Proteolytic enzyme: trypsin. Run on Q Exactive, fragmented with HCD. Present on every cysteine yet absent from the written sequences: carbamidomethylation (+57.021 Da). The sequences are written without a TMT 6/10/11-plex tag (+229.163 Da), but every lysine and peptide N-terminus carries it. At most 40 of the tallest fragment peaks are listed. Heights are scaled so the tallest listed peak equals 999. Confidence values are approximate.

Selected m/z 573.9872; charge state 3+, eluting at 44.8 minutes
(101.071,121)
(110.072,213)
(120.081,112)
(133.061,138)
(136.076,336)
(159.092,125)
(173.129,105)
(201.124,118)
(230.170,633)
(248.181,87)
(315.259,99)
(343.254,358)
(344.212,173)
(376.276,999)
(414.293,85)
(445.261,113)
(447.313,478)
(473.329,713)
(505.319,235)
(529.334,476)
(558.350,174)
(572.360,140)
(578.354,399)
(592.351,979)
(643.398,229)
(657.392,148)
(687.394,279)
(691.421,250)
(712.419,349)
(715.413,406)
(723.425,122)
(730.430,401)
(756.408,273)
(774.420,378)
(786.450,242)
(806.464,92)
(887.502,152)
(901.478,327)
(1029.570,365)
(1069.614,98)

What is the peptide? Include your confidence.
LWWADQVSEK, 99%

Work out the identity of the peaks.
y(1)	376.28
y(2)	505.32
y(3)	592.35
y(4)	691.42
b(1)	343.25
b(2)	529.33
b(3)	715.41
b(4)	786.45
b(5)	901.48
a(1)	315.26
imm Q	101.07
imm W	159.09
intact tag	230.17

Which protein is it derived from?
Prolow-density lipoprotein receptor-related protein 1 (LRP1, Q07954), residues 1799 to 1808.

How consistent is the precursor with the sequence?
Compared with the calculated m/z (573.9872), the error amounts to 0.0 ppm.

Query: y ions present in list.
y1, y2, y3 and y4.